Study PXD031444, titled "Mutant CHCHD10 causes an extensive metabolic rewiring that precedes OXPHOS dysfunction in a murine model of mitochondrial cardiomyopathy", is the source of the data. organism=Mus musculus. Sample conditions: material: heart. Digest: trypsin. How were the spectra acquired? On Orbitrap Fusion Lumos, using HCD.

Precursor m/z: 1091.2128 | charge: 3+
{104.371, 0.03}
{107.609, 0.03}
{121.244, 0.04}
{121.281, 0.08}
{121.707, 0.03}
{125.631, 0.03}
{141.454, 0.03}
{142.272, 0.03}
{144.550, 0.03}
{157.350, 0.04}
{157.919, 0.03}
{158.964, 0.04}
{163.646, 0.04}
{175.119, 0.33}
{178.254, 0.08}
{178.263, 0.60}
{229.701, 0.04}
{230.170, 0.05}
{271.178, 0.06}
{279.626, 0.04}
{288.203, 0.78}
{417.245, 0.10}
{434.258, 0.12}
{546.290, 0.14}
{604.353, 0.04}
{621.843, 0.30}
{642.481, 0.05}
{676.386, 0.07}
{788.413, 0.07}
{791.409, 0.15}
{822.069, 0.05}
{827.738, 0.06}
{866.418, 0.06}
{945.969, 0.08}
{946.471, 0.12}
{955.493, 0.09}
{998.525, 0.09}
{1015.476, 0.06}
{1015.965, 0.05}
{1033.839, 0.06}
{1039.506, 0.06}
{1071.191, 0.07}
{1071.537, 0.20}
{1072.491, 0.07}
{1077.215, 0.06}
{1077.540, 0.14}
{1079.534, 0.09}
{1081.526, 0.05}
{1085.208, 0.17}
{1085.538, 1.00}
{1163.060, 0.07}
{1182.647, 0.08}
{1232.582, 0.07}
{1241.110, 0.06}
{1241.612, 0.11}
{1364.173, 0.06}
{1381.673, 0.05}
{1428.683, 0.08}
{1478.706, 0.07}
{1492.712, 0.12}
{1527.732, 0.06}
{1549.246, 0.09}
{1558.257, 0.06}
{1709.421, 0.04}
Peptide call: [TMTpro]-ELEDRFASEANGYQDNIARLEEEIR - 0.99
Mass error: +2.7 ppm; Taxon: Mus musculus; Measured neutral mass: 3270.617 Da; Order taken from the database: L2-E3, F6-E9, A10-D15, I17-R19, L20-E21
Peak labels:
175.12,y1
271.18,y2-NH3
288.20,y2
417.25,y3
434.26,b1
546.29,y4
621.84,y10++
676.39,b3
788.41,y6
791.41,b4
945.97,y16++
946.47,y16++ 13C
998.53,y8-NH3
1015.48,b15++
1072.49,b16++
1085.21,precursor-H2O+++
1085.54,precursor-NH3+++
1163.06,y20++
1241.11,y21++
1241.61,y21++ 13C
1492.71,b23++
1549.25,b24++